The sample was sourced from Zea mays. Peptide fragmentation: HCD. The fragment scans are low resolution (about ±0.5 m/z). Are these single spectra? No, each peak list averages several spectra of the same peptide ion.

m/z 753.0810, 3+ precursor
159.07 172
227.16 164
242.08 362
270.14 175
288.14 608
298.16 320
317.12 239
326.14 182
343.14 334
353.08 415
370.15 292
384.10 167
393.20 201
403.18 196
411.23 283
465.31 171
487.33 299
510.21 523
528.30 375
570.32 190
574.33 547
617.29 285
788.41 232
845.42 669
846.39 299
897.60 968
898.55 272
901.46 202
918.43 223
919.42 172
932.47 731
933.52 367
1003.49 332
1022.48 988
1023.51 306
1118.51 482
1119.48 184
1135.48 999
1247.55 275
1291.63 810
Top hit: LTITVLQQLEDASGDVSGLAVK
Confidence: 99%
PTMs: none
Formula: C98H169N25O35
Bonds covered: 12 of 21
Residues whose order the peaks leave open: L1-T2, I3-V5, L6-Q8, D15-V16, G18-L19, A20-K22
Identified fragments:
  317.12 y3+
  159.07 y3++
  487.33 y5+
  574.33 y6+
  288.14 y6++
  788.41 y8+
  845.42 y9+
  932.47 y10+
  1003.49 y11+
  1118.51 y12+
  1247.55 y13+
  1022.48 y20++
  528.30 b5+
  897.60 b8+
  570.32 b10++
  411.23 b4-H2O+
  846.39 y9+ isotope
  898.55 b8+ isotope
  933.52 y10+ isotope
  1119.48 y12+ isotope